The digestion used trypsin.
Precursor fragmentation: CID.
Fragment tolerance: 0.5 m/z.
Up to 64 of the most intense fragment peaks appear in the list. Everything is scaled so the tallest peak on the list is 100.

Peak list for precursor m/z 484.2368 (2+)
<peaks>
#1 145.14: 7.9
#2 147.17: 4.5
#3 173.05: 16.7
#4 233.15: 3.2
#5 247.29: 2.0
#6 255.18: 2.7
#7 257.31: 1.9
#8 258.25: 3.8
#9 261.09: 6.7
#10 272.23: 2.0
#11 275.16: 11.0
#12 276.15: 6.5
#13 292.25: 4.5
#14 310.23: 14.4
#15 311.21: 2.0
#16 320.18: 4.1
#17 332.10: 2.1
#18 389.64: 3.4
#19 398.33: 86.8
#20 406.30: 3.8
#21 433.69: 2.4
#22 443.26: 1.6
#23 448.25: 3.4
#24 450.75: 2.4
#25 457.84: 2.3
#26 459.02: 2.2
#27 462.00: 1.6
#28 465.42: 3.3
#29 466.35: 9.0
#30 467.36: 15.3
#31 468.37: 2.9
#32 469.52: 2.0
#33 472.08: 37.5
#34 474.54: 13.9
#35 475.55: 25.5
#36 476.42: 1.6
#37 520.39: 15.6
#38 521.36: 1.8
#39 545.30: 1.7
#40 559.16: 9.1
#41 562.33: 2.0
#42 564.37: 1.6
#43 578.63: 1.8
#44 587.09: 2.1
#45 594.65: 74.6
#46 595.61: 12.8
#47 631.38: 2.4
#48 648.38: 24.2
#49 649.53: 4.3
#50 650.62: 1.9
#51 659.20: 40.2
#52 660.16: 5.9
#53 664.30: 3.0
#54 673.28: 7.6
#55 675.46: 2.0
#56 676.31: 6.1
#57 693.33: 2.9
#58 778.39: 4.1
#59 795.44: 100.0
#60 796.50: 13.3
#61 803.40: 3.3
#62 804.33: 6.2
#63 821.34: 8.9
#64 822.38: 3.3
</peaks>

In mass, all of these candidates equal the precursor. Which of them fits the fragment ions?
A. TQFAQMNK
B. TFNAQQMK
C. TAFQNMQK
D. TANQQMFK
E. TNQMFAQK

It's C: TAFQNMQK. Totals of matched b and y ions: 6 for A, 5 for B, 15 for C, 6 for D and 7 for E.

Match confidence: secure, 99%
Identified fragments: y1 = 147.17, y2 = 275.16, y3 = 406.30, y4 = 520.39, y5 = 648.38, y6 = 795.44, y6²⁺ = 398.33, y7²⁺ = 433.69, b2 = 173.05, b3 = 320.18, b4 = 448.25, b5 = 562.33, b6 = 693.33, b7 = 821.34, y2-NH3 = 258.25, y5-NH3 = 631.38, y6-NH3 = 778.39, b5-NH3 = 545.30, b6-NH3 = 676.31, b7-H2O = 803.40, b7-NH3 = 804.33, a2 = 145.14, a3 = 292.25, prec-H2O²⁺ = 475.55, y4 M+1 = 521.36, y5 M+1 = 649.53, y6 M+1 = 796.50, b7 M+1 = 822.38